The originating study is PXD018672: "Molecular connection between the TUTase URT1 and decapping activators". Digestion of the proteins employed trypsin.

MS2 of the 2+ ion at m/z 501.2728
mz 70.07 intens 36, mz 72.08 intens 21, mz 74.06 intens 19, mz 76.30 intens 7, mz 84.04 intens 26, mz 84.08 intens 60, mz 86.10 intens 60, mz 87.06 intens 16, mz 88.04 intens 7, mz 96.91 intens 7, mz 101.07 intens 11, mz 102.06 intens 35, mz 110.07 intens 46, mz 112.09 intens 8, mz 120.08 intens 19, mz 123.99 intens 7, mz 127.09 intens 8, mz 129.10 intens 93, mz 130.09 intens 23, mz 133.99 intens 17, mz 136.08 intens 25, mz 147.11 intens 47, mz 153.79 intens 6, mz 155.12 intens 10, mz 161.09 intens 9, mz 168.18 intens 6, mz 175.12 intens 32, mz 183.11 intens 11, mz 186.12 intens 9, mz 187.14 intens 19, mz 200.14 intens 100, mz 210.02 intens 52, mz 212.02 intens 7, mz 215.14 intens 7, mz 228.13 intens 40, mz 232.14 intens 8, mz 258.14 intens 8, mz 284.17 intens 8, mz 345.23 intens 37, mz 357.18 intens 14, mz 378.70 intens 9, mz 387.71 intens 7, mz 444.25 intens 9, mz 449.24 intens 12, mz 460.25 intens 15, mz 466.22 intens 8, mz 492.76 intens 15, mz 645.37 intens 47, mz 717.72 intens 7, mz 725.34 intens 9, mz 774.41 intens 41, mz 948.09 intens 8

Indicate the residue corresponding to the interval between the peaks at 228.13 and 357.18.
The gap is 129.05, which matches glutamate (E), residue mass 129.04.

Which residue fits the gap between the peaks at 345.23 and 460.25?
Measured gap 115.02 versus residue mass 115.03: a match to aspartate (D).

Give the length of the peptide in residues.
It contains 9 residues.

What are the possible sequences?
NLEGKDLGR
Confidence in the match: firm

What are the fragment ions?
175.12 [y1] | 232.14 [y2] | 345.23 [y3] | 460.25 [y4] | 645.37 [y6] | 774.41 [y7] | 387.71 [y7(2+)] | 444.25 [y8(2+)] | 228.13 [b2] | 357.18 [b3] | 378.70 [y7-H2O(2+)] | 87.06 [a1] | 200.14 [a2] | 492.76 [parent-NH3(2+)] | 84.04 [imm. E-H2O] | 84.08 [imm. K-NH3] | 86.10 [imm. L/I] | 88.04 [imm. D] | 102.06 [imm. E] | 112.09 [imm. R-NH3]